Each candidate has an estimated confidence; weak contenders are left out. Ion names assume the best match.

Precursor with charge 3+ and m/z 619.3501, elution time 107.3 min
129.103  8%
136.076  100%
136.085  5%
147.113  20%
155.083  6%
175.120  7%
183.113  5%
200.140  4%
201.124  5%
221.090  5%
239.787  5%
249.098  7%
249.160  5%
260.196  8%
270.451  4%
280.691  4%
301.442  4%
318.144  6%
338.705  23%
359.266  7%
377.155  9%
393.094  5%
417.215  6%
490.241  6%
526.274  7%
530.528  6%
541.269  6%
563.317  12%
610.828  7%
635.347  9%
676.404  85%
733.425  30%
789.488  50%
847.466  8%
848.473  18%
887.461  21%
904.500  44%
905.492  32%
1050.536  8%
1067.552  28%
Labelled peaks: {"147.11": "y1+", "260.20": "y2+", "359.27": "y3+", "733.43": "y7+", "847.47": "y8+", "1067.55": "y10+", "200.14": "b2+", "563.32": "b5+", "676.40": "b6+", "338.71": "b6++", "789.49": "b7+", "129.10": "y1-H2O+", "887.46": "y9-NH3+", "1050.54": "y10-NH3+", "183.11": "b2-NH3+", "155.08": "GP internal", "201.12": "TV internal", "221.09": "YG internal", "318.14": "PGY internal", "417.22": "PGYV internal", "136.08": "imm(Y)"}
Interpretation: KAYTVLLYGNGPGYVLK, 99%
PTMs: none | Chemical formula: C89H138N20O23 | Theoretical neutral mass: 1855.0244 Da | Precursor error: +2.2 ppm | Share of listed intensity explained: 70% | Precursor neutral mass: 1855.028 Da

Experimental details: The sample originates from Homo sapiens. Sample conditions: strain: OVCAR433; material: exosomes from cell culture; health: epithelial ovarian cancer; method: Q Exactive LC-MS/MS. The proteins underwent trypsin digestion. Fragmentation method: HCD.